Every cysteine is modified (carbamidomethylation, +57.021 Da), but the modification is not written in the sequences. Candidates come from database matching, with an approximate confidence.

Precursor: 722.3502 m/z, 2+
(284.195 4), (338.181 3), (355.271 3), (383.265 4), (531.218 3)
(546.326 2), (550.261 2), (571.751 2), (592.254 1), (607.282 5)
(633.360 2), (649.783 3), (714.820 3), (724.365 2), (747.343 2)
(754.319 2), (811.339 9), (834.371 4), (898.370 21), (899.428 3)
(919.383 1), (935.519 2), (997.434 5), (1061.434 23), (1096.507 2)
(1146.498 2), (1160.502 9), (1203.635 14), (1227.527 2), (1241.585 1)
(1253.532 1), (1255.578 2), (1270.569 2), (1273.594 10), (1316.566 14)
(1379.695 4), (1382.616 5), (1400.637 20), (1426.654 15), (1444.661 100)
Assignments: y9 = 1061.434, y8 = 898.370, y11 = 1273.594, y7 = 811.339, y10 = 1160.502, y5 = 607.282, y9-CH4SO = 997.434, b4 = 383.265, b3 = 284.195, y8-CH4SO = 834.371, y9(2+) = 531.218, a4 = 355.271, y2 = 338.181, y7-CH4SO = 747.343, y11-H2O = 1255.578, y10-H2O(2+) = 571.751, b6 = 633.360, y4 = 550.261, y6 = 754.319, b5 = 546.326, y10-CH4SO = 1096.507
Top hit: IGLVYSGM(ox)GPDYR
Estimated confidence: 0.99
Other contenders: none
Modifications: oxidation on M8 | Elemental formula: C64H98N16O20S | Share of listed intensity explained: 37% | Bonds covered: 9 of 12 | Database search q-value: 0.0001 | From protein: Proteasome subunit alpha type-2 (Psma2, P49722) | Protein's organism: Mus musculus | Precursor neutral mass: 1442.686 Da | Peptide ends: one end was not made by the enzyme

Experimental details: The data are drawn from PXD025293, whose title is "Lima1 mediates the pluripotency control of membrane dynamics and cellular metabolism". Sample source (organism): Mus musculus. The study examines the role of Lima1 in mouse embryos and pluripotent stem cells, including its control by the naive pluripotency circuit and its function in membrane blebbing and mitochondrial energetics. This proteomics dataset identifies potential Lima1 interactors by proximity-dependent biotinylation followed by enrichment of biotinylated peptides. Sample details: treatment: proximity-dependent biotinylation of Lima1 interactors; extract: anti-biotin antibody enrichment of biotinylated peptides. Proteolysis was carried out with trypsin. Mass spectrometer: timsTOF Pro. Fragment m/z values are singly charged equivalents where a charge could be assigned, and as recorded otherwise.